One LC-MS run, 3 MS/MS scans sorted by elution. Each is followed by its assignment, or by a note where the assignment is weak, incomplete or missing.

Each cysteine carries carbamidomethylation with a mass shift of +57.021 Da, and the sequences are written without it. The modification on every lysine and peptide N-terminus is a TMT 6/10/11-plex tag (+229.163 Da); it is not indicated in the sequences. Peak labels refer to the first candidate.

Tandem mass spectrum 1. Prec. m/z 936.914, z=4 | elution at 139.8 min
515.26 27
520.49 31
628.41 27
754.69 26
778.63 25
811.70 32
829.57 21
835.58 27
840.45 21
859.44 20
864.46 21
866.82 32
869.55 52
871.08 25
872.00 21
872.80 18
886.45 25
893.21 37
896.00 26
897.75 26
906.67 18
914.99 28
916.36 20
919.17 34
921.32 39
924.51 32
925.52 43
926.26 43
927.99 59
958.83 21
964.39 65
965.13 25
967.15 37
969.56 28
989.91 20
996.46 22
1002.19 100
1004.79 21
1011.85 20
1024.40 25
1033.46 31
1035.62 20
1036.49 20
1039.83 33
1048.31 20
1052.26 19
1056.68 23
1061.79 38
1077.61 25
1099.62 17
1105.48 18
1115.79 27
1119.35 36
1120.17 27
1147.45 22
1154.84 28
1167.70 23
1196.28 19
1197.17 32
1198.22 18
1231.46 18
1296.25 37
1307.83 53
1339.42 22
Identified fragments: 515.26 -> y(4) | 628.41 -> y(5) +L | 969.56 -> y(8) +DLL | 840.45 -> y(14)++ | 1004.79 -> y(17)++ +IQS | 1061.79 -> y(18)++ +D | 1119.35 -> y(19)++ +D | 886.45 -> b(6) | 1147.45 -> b(8) +NF | 869.55 -> b(13)++ | 989.91 -> b(15)++ +IQ | 1033.46 -> b(16)++ +S | 1339.42 -> b(21)++
Possible sequences: {"HDDSSDNFCEADDIQSPEAEYVDLLLNPER + a sodium ion in place of a proton (+21.982 Da) (site open)": 0.90}

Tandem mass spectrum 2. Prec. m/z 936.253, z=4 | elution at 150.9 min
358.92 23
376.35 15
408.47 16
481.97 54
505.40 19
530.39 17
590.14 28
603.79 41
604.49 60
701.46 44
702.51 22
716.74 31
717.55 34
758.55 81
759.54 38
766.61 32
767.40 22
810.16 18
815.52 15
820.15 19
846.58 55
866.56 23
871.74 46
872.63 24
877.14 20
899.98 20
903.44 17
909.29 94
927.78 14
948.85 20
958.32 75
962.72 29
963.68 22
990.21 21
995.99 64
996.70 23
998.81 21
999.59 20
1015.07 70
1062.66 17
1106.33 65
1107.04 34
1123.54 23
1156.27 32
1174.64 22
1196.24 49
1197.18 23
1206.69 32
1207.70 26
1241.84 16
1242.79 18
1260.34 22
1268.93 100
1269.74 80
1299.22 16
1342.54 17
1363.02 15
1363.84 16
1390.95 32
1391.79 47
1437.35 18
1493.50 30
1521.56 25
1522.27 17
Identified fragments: 376.35 -> y(1) +K | 505.40 -> y(2) +E | 604.49 -> y(3) +V | 701.46 -> y(4) +P | 758.55 -> y(5) +G | 871.74 -> y(6) +L | 820.15 -> y(12)++ | 998.81 -> y(15)++ +DEL | 1062.66 -> y(16)++ +Q | 1106.33 -> y(17)++ +S | 1268.93 -> y(20)++ +PEV | 1342.54 -> y(21)++ +F | 1390.95 -> y(22)++ +P | 716.74 -> b(2) +KE | 358.92 -> b(2)++ | 815.52 -> b(3) +V | 408.47 -> b(3)++ | 962.72 -> b(4) +F | 481.97 -> b(4)++ | 530.39 -> b(5)++ +P | 1206.69 -> b(6) +F | 766.61 -> b(9)++ +PEV | 810.16 -> b(10)++ +S | 995.99 -> b(13)++ +QDE | 1241.84 -> b(17)++ | 1363.02 -> b(19)++ +NQ | 1521.56 -> b(22)++ +FLG | 1242.79 -> y(9)-H2O | 702.51 -> y(4) 13C | 759.54 -> y(5) 13C | 872.63 -> y(6) 13C | 963.68 -> b(4) 13C | 1207.70 -> b(6) 13C
Possible sequences: {"KEVFPFPEVSQDELNEINQFLGPVEK + a sodium ion in place of a proton (+21.982 Da) (site open)": 0.90}

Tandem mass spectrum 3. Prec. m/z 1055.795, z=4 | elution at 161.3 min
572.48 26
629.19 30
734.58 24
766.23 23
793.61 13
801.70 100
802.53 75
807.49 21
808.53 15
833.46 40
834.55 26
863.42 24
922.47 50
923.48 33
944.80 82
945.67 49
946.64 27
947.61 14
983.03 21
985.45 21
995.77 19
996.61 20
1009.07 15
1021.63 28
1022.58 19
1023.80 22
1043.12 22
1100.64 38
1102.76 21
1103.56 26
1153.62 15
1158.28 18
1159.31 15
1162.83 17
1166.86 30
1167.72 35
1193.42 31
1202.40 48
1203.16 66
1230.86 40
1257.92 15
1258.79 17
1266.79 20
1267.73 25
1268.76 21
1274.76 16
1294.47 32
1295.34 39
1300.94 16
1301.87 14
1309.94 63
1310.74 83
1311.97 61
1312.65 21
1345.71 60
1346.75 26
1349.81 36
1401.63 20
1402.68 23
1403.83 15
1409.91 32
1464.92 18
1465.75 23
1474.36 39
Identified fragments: 807.49 -> y(6) | 922.47 -> y(7) +D | 1021.63 -> y(8) +V | 1267.73 -> y(10) +DM | 995.77 -> y(14)++ | 1102.76 -> y(16)++ +VD | 1166.86 -> y(17)++ +Q | 1202.40 -> y(18)++ +A | 1309.94 -> y(20)++ +SQ | 1162.83 -> y(28)+++ | 734.58 -> b(4) | 833.46 -> b(5) +V | 1274.76 -> b(9) | 1402.68 -> b(10) +Q | 1294.47 -> b(19)++ | 801.70 -> y(18)+++ or b(12)++ | 834.55 -> b(5) 13C | 923.48 -> y(7) 13C | 1022.58 -> y(8) 13C | 1268.76 -> y(10) 13C | 1403.83 -> b(10) 13C
Possible sequences: {"YLEVVLNTLQQASQAQVDKSDYDMVDYLNELR via the M+1 peak": 0.35, "YLEVVLNTLQQASQAQ(+0.98)VDKSDYDMVDYLNELR": 0.20, "YLEVVLNTLQQASQAQVDKSDYDMVDYLN(+0.98)ELR": 0.15, "YLEVVLNTLQQASQ(+0.98)AQVDKSDYDMVDYLNELR": 0.10}

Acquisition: In terms of species, the sample is from Homo sapiens. The digesting enzyme was trypsin. Fragmentation was carried out by CID, with Orbitrap Fusion Lumos as the instrument. Fragment masses are of low resolution, good to about 0.5 m/z.